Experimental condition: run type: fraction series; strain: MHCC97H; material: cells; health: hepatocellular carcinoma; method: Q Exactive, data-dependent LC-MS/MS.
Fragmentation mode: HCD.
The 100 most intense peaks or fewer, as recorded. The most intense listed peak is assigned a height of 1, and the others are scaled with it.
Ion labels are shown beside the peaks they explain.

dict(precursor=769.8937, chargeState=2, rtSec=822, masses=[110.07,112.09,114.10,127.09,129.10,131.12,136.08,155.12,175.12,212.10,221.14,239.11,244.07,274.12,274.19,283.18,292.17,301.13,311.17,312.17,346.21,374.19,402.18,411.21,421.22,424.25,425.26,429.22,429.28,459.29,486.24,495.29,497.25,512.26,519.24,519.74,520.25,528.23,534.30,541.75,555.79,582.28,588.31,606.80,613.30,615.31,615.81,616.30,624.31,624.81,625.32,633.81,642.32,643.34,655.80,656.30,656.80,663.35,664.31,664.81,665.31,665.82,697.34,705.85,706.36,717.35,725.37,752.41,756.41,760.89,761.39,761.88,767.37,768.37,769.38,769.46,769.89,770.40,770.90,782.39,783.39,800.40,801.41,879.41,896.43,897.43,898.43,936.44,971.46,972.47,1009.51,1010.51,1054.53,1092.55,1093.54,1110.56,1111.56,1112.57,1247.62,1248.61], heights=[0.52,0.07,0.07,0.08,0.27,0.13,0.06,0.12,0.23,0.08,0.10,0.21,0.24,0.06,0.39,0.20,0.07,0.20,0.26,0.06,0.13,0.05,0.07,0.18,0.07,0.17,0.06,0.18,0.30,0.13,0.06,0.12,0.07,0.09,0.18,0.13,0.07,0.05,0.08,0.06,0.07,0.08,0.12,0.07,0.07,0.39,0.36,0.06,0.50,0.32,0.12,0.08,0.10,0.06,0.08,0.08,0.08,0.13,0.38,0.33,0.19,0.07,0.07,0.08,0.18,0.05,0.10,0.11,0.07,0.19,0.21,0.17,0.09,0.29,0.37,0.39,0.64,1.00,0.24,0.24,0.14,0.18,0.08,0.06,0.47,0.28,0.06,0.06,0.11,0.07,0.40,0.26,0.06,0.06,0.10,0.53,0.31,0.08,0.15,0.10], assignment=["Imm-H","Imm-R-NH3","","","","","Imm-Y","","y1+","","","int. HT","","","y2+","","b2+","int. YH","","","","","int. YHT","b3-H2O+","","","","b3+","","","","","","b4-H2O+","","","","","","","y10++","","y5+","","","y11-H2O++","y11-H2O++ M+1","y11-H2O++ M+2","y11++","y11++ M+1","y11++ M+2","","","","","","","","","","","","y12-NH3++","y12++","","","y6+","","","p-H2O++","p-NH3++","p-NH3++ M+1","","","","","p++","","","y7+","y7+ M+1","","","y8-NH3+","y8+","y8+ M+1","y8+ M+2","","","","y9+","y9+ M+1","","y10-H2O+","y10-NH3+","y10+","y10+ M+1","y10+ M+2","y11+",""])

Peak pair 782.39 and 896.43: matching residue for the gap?
A gap of 114.04 fits asparagine (N), residue mass 114.04.

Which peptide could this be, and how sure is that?
KYHTINGHNAEVR 99%

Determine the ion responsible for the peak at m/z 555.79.
m/z 555.79 = y10++; the last 10 residues (TINGHNAEVR), charge 2+.